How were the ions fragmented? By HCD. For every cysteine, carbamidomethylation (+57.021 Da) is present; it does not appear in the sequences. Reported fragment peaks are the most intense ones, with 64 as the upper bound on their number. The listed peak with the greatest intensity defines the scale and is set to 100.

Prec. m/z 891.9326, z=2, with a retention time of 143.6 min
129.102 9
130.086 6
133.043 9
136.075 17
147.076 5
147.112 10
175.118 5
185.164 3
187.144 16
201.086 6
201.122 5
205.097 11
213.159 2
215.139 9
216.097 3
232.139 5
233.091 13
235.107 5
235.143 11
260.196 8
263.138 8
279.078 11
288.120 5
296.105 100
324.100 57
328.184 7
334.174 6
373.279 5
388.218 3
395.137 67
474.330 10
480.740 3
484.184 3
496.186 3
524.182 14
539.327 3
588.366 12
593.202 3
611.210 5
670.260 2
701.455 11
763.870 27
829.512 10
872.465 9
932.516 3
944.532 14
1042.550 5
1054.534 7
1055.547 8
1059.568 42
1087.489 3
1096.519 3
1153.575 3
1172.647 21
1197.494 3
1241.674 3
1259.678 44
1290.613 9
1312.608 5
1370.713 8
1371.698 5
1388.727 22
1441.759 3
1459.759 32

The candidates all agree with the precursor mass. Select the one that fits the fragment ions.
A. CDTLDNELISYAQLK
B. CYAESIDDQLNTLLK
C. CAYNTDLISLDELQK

Answer: B, CYAESIDDQLNTLLK. Matched b and y ions by option: 2 for A, 17 for B and 3 for C.

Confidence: confident, 99%
Ion assignments: 147.112 y(1); 260.196 y(2); 373.279 y(3); 474.330 y(4); 588.366 y(5); 701.455 y(6); 829.512 y(7); 944.532 y(8); 1059.568 y(9); 1172.647 y(10); 1259.678 y(11); 1388.727 y(12); 1459.759 y(13); 324.100 b(2); 395.137 b(3); 524.182 b(4); 611.210 b(5); 129.102 y(1)-H2O; 130.086 y(1)-NH3; 1241.674 y(11)-H2O; 1370.713 y(12)-H2O; 1371.698 y(12)-NH3; 1441.759 y(13)-H2O; 593.202 b(5)-H2O; 133.043 a(1); 296.105 a(2); 496.186 a(4); 187.144 TL-CO internal; 201.086 AE internal; 201.122 SI internal; 215.139 TL internal; 216.097 NT internal; 235.107 YA internal; 288.120 AES internal; 136.075 imm Y